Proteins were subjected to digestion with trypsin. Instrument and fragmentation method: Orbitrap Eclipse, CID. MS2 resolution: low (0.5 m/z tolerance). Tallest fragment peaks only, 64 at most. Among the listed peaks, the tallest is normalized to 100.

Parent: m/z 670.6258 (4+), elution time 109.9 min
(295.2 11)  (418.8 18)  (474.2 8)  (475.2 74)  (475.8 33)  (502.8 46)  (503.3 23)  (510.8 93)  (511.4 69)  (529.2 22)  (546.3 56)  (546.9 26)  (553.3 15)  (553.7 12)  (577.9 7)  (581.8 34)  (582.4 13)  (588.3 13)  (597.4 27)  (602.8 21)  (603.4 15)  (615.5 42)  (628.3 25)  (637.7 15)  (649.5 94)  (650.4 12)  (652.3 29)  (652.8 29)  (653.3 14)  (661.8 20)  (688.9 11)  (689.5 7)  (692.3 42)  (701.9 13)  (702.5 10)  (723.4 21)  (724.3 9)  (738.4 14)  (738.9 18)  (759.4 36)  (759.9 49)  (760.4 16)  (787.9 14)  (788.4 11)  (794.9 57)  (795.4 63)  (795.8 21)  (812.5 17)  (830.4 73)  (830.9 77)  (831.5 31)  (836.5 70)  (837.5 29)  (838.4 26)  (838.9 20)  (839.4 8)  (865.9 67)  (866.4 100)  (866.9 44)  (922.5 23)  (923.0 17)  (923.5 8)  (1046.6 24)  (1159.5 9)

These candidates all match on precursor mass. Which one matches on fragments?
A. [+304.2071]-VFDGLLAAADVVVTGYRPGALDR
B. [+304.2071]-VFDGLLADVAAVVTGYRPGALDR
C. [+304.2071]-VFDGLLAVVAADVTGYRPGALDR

The answer is A. A count of matched b and y ions gives 18 for A, 16 for B and 15 for C.

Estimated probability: 99%
Matched peaks:
m/z 866.4: y17++
m/z 830.9: y16++
m/z 836.5: b5+
m/z 795.4: y15++
m/z 502.8: y9++
m/z 615.5: y18+++
m/z 759.4: y14++
m/z 652.3: y12++
m/z 837.5: b5+ 13C
m/z 628.3: y6+
m/z 922.5: y18++
m/z 602.8: y11++
m/z 723.4: b4+
m/z 838.9: b14++
m/z 738.9: b12++
m/z 553.3: y10++
m/z 787.9: b13++
m/z 701.9: y13++
m/z 688.9: b11++
m/z 724.3: b4+ 13C
m/z 474.2: y4+
m/z 577.9: y17+++